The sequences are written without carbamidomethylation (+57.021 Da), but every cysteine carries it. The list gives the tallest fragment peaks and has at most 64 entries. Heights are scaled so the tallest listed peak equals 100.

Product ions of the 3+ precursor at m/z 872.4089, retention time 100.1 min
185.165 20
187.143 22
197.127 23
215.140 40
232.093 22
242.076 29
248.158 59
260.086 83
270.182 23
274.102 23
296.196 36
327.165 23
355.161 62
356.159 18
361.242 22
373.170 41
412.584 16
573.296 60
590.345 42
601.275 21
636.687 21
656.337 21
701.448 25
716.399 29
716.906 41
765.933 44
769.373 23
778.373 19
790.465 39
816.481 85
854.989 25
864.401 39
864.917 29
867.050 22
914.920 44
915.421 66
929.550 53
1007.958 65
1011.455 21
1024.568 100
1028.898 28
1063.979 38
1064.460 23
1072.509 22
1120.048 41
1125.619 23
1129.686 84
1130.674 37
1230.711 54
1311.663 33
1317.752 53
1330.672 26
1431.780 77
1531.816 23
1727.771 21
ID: DGSIVEWTGDEDADTPHSITQITK - high
Mods: none; Molecular formula: C111H171N29O44; Calculated monoisotopic mass: 2614.2035 Da; Intensity explained: 45%
Peak assignments: y9 = 1024.568; b3 = 260.086; y17 2+ isotope = 915.421; y18 2+ = 1007.958; b4-H2O = 355.161; y2 = 248.158; y17 2+ = 914.920; y5 = 590.345; b4 = 373.170; y7 = 790.465; y16 2+ = 864.401; y19-NH3 2+ = 1063.979; y12 = 1311.663; b3-H2O = 242.076; y14-H2O 2+ = 769.373; internal TGD = 274.102; y10 = 1125.619; a3 = 232.093; y3 = 361.242; y16 = 1727.771; y12 2+ = 656.337; b6 = 601.275; y14 2+ = 778.373

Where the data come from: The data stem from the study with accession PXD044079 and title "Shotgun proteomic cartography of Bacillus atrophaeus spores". organism=Bacillus atrophaeus ATCC 9372. Sample conditions: strain: ATCC 9372; material: spores; extract: SDS-PAGE single band, trypsin digest. Protein digestion was performed with trypsin. Instrument: Q Exactive HF.